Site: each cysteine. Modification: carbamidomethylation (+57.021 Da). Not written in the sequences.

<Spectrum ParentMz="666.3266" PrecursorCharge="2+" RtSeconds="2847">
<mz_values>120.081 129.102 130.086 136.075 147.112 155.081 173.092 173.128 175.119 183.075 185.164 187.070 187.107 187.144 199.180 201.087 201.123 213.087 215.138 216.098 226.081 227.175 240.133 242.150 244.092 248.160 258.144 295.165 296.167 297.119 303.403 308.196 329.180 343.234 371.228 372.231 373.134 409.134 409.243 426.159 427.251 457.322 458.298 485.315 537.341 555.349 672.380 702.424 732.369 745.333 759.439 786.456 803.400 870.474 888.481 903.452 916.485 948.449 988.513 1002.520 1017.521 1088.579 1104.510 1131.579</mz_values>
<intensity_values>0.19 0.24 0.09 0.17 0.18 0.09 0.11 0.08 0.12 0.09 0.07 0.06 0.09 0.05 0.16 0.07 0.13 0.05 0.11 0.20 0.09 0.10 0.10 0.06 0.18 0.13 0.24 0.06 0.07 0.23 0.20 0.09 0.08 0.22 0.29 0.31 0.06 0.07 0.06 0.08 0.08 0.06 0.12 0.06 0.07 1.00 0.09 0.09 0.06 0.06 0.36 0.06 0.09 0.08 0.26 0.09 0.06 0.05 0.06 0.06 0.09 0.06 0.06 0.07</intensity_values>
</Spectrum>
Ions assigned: 147.112 is y1 +K, 248.160 is y2 +T, 458.298 is y4 +PI, 555.349 is y5 +P, 702.424 is y6 +F, 759.439 is y7 +G, 888.481 is y8 +E, 1017.521 is y9 +E, 201.087 is b2 +EA, 129.102 is y1-H2O, 130.086 is y1-NH3, 343.234 is y3-H2O, 537.341 is y5-H2O, 870.474 is y8-H2O, 183.075 is b2-H2O, 297.119 is b3-H2O, 426.159 is b4-H2O, 173.092 is a2, 187.070 is internal EG, 187.144 is internal IT-CO, 215.138 is internal IT, 216.098 is internal NE-CO, 226.081 is internal NE-H2O, 244.092 is internal NE, 308.196 is internal PPI, 373.134 is internal NEE, 409.243 is internal PPIT, 120.081 is imm. F
Matches: {"EANEEGFPPITK": "99%"}
Precursor mass error: -1.4 ppm | Matched intensity: 56% | Bonds covered: 9 of 11 | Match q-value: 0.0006 | Organism: Stylophora pistillata | Measured neutral mass: 1330.639 Da | Order not fixed by the main ion series: E1-A2, P9-I10

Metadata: Species sampled: Stylophora pistillata. Sample details: material: whole body tissue; treatment: seawater pCO2 ~480 ppm (control); time: 62 days; medium: seawater at 28 C; method: Q Exactive HF, label-free. The digest was prepared with trypsin. Acquired with HCD fragmentation.